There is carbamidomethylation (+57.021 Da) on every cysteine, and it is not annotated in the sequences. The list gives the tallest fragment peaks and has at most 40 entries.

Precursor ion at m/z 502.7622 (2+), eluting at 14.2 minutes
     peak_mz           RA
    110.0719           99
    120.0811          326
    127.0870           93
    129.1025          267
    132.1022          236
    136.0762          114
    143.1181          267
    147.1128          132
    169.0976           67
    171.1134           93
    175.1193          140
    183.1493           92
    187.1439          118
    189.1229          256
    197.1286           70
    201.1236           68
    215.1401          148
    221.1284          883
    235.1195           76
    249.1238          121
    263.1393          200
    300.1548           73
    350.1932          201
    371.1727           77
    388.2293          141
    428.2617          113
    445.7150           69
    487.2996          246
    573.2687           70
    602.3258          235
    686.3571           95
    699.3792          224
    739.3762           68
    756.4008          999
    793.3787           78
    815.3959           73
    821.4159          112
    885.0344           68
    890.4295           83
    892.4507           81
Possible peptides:
* TFGPDVVNR	0.99
Mods: none
Molecular formula: C44H69N13O14
Calculated mass: 1003.5087 Da
Precursor error: +1.1 ppm
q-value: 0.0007
Protein: Serine/threonine-protein phosphatase PP1-2 (GLC7, P32598)
Position in protein: 225-233
Precursor neutral mass: 1003.510 Da
Termini: one end was not made by the enzyme
Order taken from the database: T1-F2, V7-N8
Ion assignments: 120.0811 = Imm-F, 175.1193 = y1, 221.1284 = a2, 249.1238 = b2, 350.1932 = y6++, 388.2293 = y3, 487.2996 = y4, 602.3258 = y5, 699.3792 = y6, 739.3762 = y7-NH3, 756.4008 = y7

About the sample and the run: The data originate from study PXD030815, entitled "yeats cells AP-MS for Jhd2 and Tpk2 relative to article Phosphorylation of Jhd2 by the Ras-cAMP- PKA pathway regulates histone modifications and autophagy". Source organism: Saccharomyces cerevisiae. Sample conditions: material: affinity-purified protein complexes from cell lysate; medium: YPD rich medium; time: grown to OD600 1.0; extract: anti-FLAG or IgG bead affinity purification, on-bead trypsin digest. The protease used was trypsin. The peptide ions were fragmented by HCD; the mass spectrometer was Q Exactive HF.